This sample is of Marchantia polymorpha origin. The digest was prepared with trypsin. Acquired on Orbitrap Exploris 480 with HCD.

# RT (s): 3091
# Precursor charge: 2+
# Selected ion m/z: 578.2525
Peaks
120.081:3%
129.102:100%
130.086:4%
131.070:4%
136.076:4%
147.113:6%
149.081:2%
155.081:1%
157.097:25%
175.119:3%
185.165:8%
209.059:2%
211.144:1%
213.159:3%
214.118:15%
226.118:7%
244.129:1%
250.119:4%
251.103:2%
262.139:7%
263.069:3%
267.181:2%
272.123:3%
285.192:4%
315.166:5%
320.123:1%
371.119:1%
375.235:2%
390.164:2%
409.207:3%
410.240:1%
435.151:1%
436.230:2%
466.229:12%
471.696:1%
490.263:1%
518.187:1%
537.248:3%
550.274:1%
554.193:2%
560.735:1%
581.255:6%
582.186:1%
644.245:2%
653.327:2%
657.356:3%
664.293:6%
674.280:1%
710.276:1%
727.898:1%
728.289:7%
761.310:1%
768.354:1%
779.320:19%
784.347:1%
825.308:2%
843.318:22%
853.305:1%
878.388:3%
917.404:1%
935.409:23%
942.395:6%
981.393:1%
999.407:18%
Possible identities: {"GVGVDM(+15.99)DGFDK": "99%"}
Formula: C48H74N12O19S | Monoisotopic mass: 1154.4914 Da | Error: -0.8 ppm | Cleavages seen: 9 of 10 | Measured neutral mass: 1154.490 Da | Stretches of unproven order: G1-V2
Ions assigned:
- 120.08: immonium F
- 129.10: a2
- 130.09: y1-NH3
- 147.11: y1
- 157.10: b2
- 214.12: b3
- 244.13: y2-H2O
- 262.14: y2
- 263.07: internal DM(+15.99)
- 272.12: internal GVD
- 320.12: internal DGF
- 409.21: y3
- 435.15: internal DGFD
- 466.23: y4
- 471.70: y8 2+
- 581.26: y5
- 664.29: y6-CH4SO
- 710.28: y6-H2O
- 728.29: y6
- 779.32: y7-CH4SO
- 825.31: y7-H2O
- 843.32: y7
- 878.39: y8-CH4SO
- 935.41: y9-CH4SO
- 981.39: y9-H2O
- 999.41: y9